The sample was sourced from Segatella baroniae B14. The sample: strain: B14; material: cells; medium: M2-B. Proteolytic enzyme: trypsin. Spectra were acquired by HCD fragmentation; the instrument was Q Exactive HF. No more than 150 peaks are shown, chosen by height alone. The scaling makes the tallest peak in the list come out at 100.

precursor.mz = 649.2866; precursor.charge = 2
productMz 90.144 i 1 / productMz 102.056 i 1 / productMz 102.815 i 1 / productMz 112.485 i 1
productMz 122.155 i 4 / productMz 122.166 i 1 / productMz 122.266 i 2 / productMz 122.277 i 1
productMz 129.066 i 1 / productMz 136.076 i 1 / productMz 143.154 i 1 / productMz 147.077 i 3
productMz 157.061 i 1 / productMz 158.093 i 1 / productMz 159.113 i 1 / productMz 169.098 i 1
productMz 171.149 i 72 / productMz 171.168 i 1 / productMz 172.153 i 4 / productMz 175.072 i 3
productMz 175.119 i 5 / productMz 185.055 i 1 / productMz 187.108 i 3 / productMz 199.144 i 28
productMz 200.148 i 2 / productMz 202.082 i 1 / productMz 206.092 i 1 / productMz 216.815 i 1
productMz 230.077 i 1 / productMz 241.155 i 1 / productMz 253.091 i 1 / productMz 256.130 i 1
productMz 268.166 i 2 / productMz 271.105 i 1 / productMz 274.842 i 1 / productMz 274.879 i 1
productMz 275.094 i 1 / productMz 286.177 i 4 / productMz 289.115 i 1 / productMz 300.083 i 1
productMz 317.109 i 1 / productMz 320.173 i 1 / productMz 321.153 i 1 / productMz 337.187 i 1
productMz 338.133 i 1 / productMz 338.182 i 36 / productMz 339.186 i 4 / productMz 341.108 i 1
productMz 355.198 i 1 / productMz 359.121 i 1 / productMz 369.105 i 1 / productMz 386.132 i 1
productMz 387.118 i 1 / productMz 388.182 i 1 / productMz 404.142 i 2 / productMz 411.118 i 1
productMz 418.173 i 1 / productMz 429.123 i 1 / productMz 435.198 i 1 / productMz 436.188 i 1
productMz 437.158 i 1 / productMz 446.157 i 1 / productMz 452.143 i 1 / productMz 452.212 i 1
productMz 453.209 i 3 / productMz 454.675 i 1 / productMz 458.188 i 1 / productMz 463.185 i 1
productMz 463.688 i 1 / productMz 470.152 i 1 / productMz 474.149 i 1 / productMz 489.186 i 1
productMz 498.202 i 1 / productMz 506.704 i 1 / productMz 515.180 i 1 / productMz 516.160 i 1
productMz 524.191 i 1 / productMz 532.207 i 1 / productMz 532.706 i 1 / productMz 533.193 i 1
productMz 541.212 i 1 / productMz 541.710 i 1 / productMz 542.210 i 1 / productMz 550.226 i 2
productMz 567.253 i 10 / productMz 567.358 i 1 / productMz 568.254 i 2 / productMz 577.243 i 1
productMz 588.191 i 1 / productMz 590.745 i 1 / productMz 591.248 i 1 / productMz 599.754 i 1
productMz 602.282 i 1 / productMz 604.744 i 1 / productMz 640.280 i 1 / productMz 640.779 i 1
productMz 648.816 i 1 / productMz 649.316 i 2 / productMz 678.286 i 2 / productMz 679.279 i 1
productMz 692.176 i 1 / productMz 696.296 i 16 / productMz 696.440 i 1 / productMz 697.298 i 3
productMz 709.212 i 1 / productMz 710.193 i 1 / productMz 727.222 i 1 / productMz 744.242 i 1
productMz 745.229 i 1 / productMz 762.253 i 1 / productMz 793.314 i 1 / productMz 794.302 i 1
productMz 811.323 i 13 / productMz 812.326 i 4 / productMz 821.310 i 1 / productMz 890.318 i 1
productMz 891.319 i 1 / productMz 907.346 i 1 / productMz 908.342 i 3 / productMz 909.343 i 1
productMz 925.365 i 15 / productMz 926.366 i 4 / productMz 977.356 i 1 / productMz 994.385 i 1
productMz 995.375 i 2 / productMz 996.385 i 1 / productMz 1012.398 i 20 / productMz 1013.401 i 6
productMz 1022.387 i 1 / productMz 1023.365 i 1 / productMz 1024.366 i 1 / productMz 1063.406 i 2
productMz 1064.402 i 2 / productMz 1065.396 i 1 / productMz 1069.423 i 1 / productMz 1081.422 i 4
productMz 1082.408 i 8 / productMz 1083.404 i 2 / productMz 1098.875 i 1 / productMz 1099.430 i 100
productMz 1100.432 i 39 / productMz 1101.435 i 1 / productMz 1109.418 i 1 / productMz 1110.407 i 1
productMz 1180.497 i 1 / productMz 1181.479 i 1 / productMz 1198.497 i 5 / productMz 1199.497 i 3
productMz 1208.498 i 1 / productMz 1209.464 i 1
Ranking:
* VVSSNDENDYR (high)
PTMs: none | Elemental formula: C52H80N16O23 | Explained intensity: 90% | Bond coverage: 10 of 10 | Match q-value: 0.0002 | Taxon: Segatella baroniae | Observed mass: 1296.559 Da | Residues the ladder does not order: none
Fragment ions:
  102.056 Imm-E
  136.076 Imm-Y
  147.077 internal-SS-CO
  157.061 internal-SS-H2O
  158.093 y1-NH3
  159.113 internal-VS-CO
  169.098 internal-VS-H2O
  171.149 a2
  172.153 a2 isotope
  175.072 internal-SS
  175.119 y1
  187.108 internal-VS
  199.144 b2
  200.148 b2 isotope
  202.082 internal-SN
  230.077 internal-ND
  268.166 b3-H2O
  271.105 internal-SSN-H2O
  286.177 b3
  289.115 internal-SSN
  317.109 internal-SND
  320.173 y2-H2O
  321.153 y2-NH3
  338.182 y2
  339.186 y2 isotope
  341.108 internal-NDE-H2O
  355.198 b4-H2O
  359.121 internal-NDE
  388.182 internal-VSSN
  404.142 internal-SSND
  435.198 y3-H2O
  436.188 y3-NH3
  453.209 y3
  454.675 y7-NH3 2+
  463.185 y7 2+
  463.688 y7 2+ isotope
  474.149 internal-DEND
  506.704 y8 2+
  541.212 y9-H2O 2+
  541.710 y9-H2O 2+ isotope
  542.210 y9-H2O 2+ 2nd isotope
  567.253 y4
  568.254 y4 isotope
  590.745 y10-H2O 2+
  591.248 y10-H2O 2+ isotope
  599.754 y10 2+
  602.282 b6
  640.280 parent-H2O 2+
  640.779 parent-H2O 2+ isotope
  678.286 y5-H2O
  696.296 y5
  697.298 y5 isotope
  793.314 y6-H2O
  794.302 y6-NH3
  811.323 y6
  812.326 y6 isotope
  908.342 y7-NH3
  909.343 y7-NH3 isotope
  925.365 y7
  926.366 y7 isotope
  994.385 y8-H2O
  995.375 y8-NH3
  996.385 y8-NH3 isotope
  1012.398 y8
  1013.401 y8 isotope
  1081.422 y9-H2O
  1082.408 y9-NH3
  1083.404 y9-NH3 isotope
  1099.430 y9
  1100.432 y9 isotope
  1101.435 y9 2nd isotope
  1180.497 y10-H2O
  1181.479 y10-NH3
  1198.497 y10
  1199.497 y10 isotope